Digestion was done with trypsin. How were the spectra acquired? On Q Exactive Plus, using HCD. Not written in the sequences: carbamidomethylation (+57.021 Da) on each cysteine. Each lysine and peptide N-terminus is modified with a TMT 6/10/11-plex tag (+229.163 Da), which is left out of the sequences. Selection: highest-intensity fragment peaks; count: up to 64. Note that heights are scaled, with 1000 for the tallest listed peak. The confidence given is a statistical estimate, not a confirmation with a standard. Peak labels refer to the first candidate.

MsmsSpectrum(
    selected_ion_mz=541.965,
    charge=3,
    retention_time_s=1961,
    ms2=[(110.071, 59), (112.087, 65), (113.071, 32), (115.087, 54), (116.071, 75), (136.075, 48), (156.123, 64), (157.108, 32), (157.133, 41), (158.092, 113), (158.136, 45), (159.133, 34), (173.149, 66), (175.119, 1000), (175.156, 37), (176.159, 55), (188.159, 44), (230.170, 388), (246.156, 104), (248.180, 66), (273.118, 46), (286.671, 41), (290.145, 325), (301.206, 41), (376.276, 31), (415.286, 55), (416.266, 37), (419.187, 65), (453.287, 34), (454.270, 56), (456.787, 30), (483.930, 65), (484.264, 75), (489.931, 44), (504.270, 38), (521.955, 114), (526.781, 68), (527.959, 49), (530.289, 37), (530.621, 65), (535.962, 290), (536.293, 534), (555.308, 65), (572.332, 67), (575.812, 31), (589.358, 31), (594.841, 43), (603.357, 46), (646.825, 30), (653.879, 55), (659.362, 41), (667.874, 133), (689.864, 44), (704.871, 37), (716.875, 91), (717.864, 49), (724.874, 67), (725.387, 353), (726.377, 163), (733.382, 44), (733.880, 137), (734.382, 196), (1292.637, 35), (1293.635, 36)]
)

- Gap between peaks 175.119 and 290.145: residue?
  The separation is 115.026, consistent with aspartate (D) at residue mass 115.027.

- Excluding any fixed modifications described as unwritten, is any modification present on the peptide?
  Negative.

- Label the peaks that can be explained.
  112.087 immonium R-NH3, 157.108 y1-H2O, 158.092 y1-NH3, 175.119 y1, 230.170 intact tag, 273.118 y2-NH3, 286.671 b3(2+), 290.145 y2, 301.206 b1, 419.187 y3, 456.787 b4-NH3(2+), 526.781 y6(2+), 535.962 prec-H2O(3+), 536.293 prec-NH3(3+), 555.308 b3-NH3, 572.332 b3, 594.841 b6-NH3(2+), 603.357 b6(2+), 659.362 b7-NH3(2+), 667.874 b7(2+), 716.875 b8-NH3(2+), 725.387 b8(2+)

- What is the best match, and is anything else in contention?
  ARDKFEEDR (confident)